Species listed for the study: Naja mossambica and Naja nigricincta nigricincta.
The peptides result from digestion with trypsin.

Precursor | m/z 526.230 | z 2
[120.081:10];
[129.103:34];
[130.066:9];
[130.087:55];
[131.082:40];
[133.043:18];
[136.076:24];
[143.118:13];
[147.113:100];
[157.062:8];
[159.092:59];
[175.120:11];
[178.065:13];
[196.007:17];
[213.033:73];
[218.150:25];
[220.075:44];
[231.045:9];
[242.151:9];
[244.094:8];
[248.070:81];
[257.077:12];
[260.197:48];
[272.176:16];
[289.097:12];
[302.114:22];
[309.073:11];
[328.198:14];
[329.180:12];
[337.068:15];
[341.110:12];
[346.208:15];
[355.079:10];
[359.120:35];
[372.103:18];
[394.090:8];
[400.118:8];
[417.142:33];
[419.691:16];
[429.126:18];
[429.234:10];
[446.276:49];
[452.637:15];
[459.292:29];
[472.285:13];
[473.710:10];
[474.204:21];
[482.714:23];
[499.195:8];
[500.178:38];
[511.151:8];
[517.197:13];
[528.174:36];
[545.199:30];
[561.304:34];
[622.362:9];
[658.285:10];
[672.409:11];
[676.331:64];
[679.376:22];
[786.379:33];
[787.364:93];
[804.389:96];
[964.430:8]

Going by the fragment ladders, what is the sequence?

At charge 2+, a precursor m/z of 526.230 gives a neutral mass of 1050.445 Da.

With water plus a proton (19.018) as the starting point, the y ladder from the C-terminus reads:
y1 147.113: +128.095 = K
y2 260.197: +113.084 = L/I
y3 446.276: +186.079 = W
y4 561.304: +115.028 = D
y5 676.331: +115.027 = D
y6 804.389: +128.058 = Q
Last y ion to MH+: 247.06 = perhaps C(+57.02) + S (order unknown)

What the steps support is <247.06>QDDWLK; they leave the rest open. L stands for leucine or isoleucine, which have the same mass.

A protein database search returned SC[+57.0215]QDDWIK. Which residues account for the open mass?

Gap 247.06 -> SC[+57.0215] (247.063)
Calculated mass 1050.444 Da; observed 1050.445 Da.

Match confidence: very high, 99%
Ions assigned: 147.11 y1+, 260.20 y2+, 446.28 y3+, 561.30 y4+, 676.33 y5+, 804.39 y6+, 482.71 y7++, 248.07 b2+, 129.10 y1-H2O+, 130.09 y1-NH3+, 786.38 y6-H2O+, 787.36 y6-NH3+, 473.71 y7-H2O++, 474.20 y7-NH3++, 220.08 a2+, 244.09 int. QD, 289.10 int. C[+57.0215]Q, 302.11 int. DW, 359.12 int. QDD, 417.14 int. DDW, 545.20 int. QDDW, 133.04 Imm-C(cam), 159.09 Imm-W